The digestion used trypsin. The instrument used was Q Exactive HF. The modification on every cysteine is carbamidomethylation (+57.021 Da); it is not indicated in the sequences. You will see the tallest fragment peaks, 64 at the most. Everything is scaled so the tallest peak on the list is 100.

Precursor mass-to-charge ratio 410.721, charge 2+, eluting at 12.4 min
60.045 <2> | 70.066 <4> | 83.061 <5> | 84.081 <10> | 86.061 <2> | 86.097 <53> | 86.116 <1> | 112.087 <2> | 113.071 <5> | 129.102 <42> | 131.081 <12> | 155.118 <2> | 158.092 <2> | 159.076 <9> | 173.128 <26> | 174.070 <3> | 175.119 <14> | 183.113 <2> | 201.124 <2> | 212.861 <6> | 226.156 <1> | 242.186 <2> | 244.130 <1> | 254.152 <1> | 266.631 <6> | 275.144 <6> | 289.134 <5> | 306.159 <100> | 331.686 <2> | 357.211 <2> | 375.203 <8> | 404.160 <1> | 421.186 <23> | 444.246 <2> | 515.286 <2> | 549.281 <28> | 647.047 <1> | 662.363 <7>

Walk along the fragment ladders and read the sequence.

Precursor neutral mass is 819.427 Da (m/z 410.721, charge state 2+).

y ladder as read from the C-terminus, with water plus a proton (19.018) as the base:
y1 175.119: +156.101 = R
y2 306.159: +131.040 = M
y3 421.186: +115.027 = D
y4 549.281: +128.095 = K
y5 662.363: +113.082 = L/I
Final y -> MH+: 158.07 = a gap (could be A + S, or G + T, in either order)

b ladder, read from the N-terminal end, beginning with a proton (1.007):
b2 159.076: +158.069 = a gap (could be A + S, or G + T, in either order)
b(n) 515.286: +356.210 = residues left unassigned
Interval from the last b ion to the full peptide (MH+ less H2O): 287.14 = a gap (could be M + R, or T + W, in either order)

What the steps support is <gap 158.069>LKDMR; they leave the rest open. I and L are not distinguished.

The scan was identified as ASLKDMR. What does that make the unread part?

AS accounts for the 158.069 gap (calc. 158.069).
The whole peptide comes to 819.427 Da, against 819.427 measured.

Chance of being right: 0.99
Assignments: 175.12 [y(1)], 306.16 [y(2)], 421.19 [y(3)], 549.28 [y(4)], 275.14 [y(4)++], 662.36 [y(5)], 331.69 [y(5)++], 375.20 [y(6)++], 159.08 [b(2)], 515.29 [b(5)], 158.09 [y(1)-NH3], 289.13 [y(2)-NH3], 404.16 [y(3)-NH3], 266.63 [y(4)-NH3++], 254.15 [b(3)-H2O], 131.08 [a(2)], 173.13 [int SL-CO], 183.11 [int SL-H2O], 201.12 [int SL], 242.19 [int LK], 244.13 [int KD], 357.21 [int LKD], 444.25 [int SLKD], 60.05 [Imm-S], 84.08 [Imm-K-NH3], 86.10 [Imm-L/I], 112.09 [Imm-R-NH3]